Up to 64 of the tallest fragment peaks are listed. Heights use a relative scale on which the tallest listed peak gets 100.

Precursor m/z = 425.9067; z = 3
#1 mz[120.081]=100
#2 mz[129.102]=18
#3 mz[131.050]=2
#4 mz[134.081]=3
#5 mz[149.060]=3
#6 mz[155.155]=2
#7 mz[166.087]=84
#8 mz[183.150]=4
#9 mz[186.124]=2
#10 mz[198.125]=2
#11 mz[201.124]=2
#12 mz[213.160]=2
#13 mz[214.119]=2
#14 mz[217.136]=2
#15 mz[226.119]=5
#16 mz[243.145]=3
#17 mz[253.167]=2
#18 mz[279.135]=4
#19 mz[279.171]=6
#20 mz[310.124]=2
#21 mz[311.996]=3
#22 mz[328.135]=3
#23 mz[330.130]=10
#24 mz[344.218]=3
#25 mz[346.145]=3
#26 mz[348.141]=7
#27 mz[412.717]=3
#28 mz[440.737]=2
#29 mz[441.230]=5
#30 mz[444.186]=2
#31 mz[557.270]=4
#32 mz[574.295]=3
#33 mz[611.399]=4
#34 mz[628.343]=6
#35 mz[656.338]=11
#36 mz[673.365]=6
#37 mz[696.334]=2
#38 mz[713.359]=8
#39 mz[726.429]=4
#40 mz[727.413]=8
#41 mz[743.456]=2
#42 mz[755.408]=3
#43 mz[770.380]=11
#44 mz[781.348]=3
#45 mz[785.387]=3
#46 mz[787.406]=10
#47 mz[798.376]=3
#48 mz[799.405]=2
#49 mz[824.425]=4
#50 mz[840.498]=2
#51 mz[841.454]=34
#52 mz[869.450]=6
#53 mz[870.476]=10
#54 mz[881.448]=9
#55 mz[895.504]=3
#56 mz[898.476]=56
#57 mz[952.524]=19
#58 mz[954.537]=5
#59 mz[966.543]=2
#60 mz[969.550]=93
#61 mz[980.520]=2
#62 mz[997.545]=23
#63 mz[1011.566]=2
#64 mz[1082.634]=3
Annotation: 166.087 is y1 +F, 279.171 is y2 +L, 243.145 is b2 +KN, 611.399 is b5 +VLR, 726.429 is b6 +D, 841.454 is b7 +D, 898.476 is b8 +G, 997.545 is b9 +V, 226.119 is b2-NH3, 824.425 is b7-NH3, 412.717 is b7-NH3++, 881.448 is b8-NH3, 440.737 is b8-H2O++, 441.230 is b8-NH3++, 980.520 is b9-NH3, 870.476 is a8, 969.550 is a9, 186.124 is int. NV-CO, 213.160 is int. VL, 214.119 is int. NV, 444.186 is int. RDDG, 120.081 is immonium F
Potential peptides:
* KNVLRDDGVLF, probability 99%
PTMs: none
Backbone bonds with an ion: 7 of 10
Source protein: Innexin-16 (inx-16, O61787)
Protein positions: 320-330
Protein's organism: Caenorhabditis elegans
Precursor neutral mass: 1274.698 Da
Residues whose order the peaks leave open: K1-N2, V3-R5

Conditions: The sample was prepared from Caenorhabditis elegans. Conditions of this sample: strain: syp-4::ha(ie29); gfp::cosa-1(meIs8); genotype: HA-tagged SYP-4, GFP-tagged COSA-1; material: meiotic nuclei from germline; time: young adult (48 hours after L1); medium: peptone-enriched nematode growth medium with E. coli OP50; treatment: bait: anti-HA antibody (SYP-4::HA); extract: anti-HA immunoprecipitation, in-gel digestion. Digest: chymotrypsin.